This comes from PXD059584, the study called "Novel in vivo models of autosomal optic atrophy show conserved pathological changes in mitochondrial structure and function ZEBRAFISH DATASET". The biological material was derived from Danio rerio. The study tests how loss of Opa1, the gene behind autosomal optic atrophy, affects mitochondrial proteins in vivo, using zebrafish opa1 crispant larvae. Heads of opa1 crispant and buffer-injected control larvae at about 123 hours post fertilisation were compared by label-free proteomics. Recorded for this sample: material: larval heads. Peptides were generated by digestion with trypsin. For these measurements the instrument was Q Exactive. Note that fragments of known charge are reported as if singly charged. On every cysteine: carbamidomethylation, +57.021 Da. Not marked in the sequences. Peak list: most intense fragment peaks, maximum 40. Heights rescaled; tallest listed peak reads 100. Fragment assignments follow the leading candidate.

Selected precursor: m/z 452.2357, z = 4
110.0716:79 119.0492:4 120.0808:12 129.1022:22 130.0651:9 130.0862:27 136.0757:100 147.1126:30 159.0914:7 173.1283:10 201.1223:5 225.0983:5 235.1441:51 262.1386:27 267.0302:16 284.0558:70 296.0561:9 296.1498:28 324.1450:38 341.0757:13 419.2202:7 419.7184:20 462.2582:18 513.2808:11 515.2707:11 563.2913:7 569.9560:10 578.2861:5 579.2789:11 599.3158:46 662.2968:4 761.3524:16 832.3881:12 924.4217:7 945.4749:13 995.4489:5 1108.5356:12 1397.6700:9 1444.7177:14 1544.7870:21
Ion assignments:
| m/z | ion |
|---|---|
| 147.1126 | y1 +K |
| 262.1386 | y2 +D |
| 462.2582 | y4 +SI |
| 599.3158 | y5 +H |
| 1444.7177 | y12 |
| 515.2707 | y13 3+ +V |
| 1544.7870 | b13 |
| 129.1022 | y1-H2O |
| 130.0862 | y1-NH3 |
| 235.1441 | a2 |
| 173.1283 | int. SI-CO |
| 201.1223 | int. SI |
| 225.0983 | int. HS |
| 110.0716 | H immonium |
| 120.0808 | F immonium |
| 136.0757 | Y immonium |
Possible sequences:
1. VYVQRDFDALHSIDK (90%)
Share of listed intensity explained: 58%
Cleavages seen: 6 of 14
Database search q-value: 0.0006
Organism: Danio rerio